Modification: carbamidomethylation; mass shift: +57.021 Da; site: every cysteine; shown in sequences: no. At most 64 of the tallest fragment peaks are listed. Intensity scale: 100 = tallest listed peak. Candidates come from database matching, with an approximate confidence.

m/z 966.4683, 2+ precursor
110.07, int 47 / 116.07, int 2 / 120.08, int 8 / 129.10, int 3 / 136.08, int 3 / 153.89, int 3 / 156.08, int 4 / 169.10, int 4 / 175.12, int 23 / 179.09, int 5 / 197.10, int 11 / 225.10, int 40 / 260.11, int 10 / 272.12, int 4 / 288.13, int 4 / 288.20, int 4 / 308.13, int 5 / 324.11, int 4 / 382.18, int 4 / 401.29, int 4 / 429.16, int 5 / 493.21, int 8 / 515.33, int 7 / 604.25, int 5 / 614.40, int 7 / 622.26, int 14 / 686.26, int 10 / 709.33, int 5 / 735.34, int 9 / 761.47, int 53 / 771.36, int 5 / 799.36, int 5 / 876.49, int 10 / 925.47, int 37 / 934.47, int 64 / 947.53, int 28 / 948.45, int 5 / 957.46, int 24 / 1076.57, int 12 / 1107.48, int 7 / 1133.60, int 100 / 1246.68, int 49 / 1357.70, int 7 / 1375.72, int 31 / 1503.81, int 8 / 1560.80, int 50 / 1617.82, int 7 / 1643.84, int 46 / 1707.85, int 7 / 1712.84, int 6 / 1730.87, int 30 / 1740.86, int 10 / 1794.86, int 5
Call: HSM[+15.9949]GQEIGEADFVNIIR
Confidence: confident, 99%
Mods: oxidation on M3
Formula: C82H130N24O28S
Calculated mass: 1930.9207 Da
Precursor error: +0.7 ppm
Share of listed intensity explained: 82%
Cleavages seen: 16 of 16
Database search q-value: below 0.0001
Protein: Nucleolar protein 56 (TGME49_247470, A0A125YGZ7)
Species: Toxoplasma gondii
Measured neutral mass: 1930.922 Da
Fragment annotation:
- y10, 1133.60
- p-CH4SO²⁺, 934.47
- y6, 761.47
- y14, 1560.80
- y11, 1246.68
- imm H, 110.07
- y15-CH4SO, 1643.84
- b2, 225.10
- y12, 1375.72
- y16-CH4SO, 1730.87
- y8, 947.53
- p-H2O²⁺, 957.46
- y1, 175.12
- b6-CH4SO, 622.26
- y9, 1076.57
- a2, 197.10
- y7, 876.49
- b6, 686.26
- b9²⁺, 493.21
- imm F, 120.08
- y5, 614.40
- y12-H2O, 1357.70
- y4, 515.33
- y15, 1707.85
- y16, 1794.86
- b3-CH4SO, 308.13
- b4, 429.16
- y2, 288.20
- y3, 401.29

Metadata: Sample source (organism): Toxoplasma gondii ME49. The sample: strain: ME49; extract: in-gel tryptic digest. Protease used: trypsin. Acquired on Orbitrap Eclipse.